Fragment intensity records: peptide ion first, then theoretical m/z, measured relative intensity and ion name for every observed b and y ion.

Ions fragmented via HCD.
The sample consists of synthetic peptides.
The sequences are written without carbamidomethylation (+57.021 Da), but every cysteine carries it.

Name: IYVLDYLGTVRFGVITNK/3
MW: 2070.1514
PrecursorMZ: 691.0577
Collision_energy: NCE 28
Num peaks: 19
147.113 6 y1
261.156 5 y2
277.155 56 b2
362.203 7 y3
376.223 16 b3
475.287 4 y4
596.346 12 y11++
604.334 7 b5
652.888 9 y12++
734.420 23 y13++
767.397 2 b6
778.446 8 y7
791.933 51 y14++
848.475 72 y15++
898.009 100 y16++
934.547 2 y8
979.541 20 y17++
1191.684 6 y11
1304.769 2 y12

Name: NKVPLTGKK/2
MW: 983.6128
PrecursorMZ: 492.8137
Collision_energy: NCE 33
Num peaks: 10
147.113 9 y1
243.145 30 b2
275.208 3 y2
322.211 2 y6++
332.229 7 y3
342.214 35 b3
433.277 16 y4
546.361 5 y5
643.414 100 y6
742.482 31 y7

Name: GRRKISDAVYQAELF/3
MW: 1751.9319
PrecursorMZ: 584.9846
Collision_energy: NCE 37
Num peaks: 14
166.086 47 y1
279.170 20 y2
370.231 2 b3
407.238 29 b7++
442.757 8 b8++
492.291 37 b9++
573.823 42 b10++
637.852 71 b11++
673.370 48 b12++
737.892 100 b13++
794.434 5 b14++
813.469 6 b7
983.574 2 b9
1146.638 2 b10

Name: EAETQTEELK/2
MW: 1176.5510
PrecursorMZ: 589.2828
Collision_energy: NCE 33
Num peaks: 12
147.113 91 y1
201.087 33 b2
260.197 59 y2
330.130 3 b3
389.239 25 y3
424.722 6 y7++
518.282 28 y4
619.330 100 y5
747.388 34 y6
848.436 78 y7
977.479 41 y8
1048.516 6 y9

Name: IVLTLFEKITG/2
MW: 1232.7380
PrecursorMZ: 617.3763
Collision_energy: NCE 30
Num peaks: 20
177.087 30 y2
213.160 100 b2
290.171 2 y3
326.244 15 b3
404.234 2 y7++
418.266 16 y4
427.292 14 b4
472.794 1 b8++
540.376 4 b5
547.309 13 y5
579.860 1 b10++
687.444 2 b6
694.377 26 y6
807.461 16 y7
816.487 4 b7
908.509 19 y8
944.582 7 b8
1021.593 24 y9
1057.666 9 b9
1120.661 2 y10